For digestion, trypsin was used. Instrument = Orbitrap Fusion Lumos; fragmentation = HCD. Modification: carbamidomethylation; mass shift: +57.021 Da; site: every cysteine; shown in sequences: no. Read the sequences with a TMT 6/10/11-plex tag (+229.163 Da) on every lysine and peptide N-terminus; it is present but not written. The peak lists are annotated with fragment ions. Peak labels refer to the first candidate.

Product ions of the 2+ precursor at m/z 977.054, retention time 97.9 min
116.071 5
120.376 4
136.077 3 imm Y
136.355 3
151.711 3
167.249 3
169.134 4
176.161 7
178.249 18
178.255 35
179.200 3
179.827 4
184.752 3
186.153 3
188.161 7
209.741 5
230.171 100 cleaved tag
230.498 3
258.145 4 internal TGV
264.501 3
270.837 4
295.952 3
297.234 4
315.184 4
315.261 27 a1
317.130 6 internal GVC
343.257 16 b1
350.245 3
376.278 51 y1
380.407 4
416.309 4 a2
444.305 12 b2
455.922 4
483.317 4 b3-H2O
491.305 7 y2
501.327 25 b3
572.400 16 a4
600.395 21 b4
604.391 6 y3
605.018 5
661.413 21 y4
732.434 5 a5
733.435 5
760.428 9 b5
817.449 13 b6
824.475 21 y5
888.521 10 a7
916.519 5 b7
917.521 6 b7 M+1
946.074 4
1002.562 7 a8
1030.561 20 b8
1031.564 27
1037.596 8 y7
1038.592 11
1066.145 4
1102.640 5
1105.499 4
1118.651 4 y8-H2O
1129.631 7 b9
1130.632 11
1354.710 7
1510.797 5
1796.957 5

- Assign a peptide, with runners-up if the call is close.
  ITGVCGVNVYGLDK
How sure: confident, 99%
Other possibilities: none in contention